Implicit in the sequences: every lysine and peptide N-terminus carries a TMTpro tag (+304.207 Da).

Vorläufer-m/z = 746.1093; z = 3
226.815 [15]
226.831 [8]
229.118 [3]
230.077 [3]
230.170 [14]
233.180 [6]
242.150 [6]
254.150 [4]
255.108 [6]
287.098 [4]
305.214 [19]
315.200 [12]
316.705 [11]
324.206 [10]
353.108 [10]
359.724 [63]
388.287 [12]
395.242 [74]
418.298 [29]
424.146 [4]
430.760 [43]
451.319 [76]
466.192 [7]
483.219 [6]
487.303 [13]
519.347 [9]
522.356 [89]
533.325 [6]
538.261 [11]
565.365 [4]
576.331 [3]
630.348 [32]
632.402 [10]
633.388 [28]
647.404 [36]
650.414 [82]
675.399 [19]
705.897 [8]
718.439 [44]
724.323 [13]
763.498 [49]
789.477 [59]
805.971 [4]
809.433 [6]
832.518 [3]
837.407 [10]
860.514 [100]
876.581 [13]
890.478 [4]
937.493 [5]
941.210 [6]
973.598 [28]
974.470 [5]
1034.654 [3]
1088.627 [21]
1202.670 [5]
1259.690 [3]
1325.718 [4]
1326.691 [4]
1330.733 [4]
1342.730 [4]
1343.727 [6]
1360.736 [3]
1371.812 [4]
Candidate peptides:
1) ITQAAAIDNGTLIQAK, probability 99%
Mods: only the fixed ones
Molecular formula: C86[13C]14H172N22[15N]4O30
Theoretical neutral mass: 2235.3084 Da
Precursor error: -1.0 ppm
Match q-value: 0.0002
Neutral mass: 2235.306 Da
Fragment assignments:
int ID 229.118
int DN 230.077
int IQ 242.150
int DNG 287.098
cleaved tag 305.214
b1 418.298
y1 451.319
b2 519.347
y2 522.356
y3-H2O 632.402
y3-NH3 633.388
b3 647.404
y3 650.414
b4 718.439
y4 763.498
b5 789.477
a6 832.518
b6 860.514
y5 876.581
b7 973.598
y7 1034.654
b8 1088.627
b9 1202.670
b10 1259.690
b11-H2O 1342.730
b11-H2O isotope 1343.727
b11 1360.736

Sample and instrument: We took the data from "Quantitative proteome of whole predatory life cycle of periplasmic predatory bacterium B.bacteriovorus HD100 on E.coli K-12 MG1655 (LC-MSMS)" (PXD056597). The biological source of the sample is Bdellovibrio bacteriovorus HD100. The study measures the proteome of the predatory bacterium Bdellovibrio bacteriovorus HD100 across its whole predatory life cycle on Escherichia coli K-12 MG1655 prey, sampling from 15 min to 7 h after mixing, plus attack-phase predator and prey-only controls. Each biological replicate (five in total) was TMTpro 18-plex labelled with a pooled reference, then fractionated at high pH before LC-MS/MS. Experimental condition: strain: HD100 and K-12 MG1655; material: cell pellet; genotype: wild type; medium: Ca/HEPES buffer. Digest: trypsin. Measured on Orbitrap Fusion Lumos.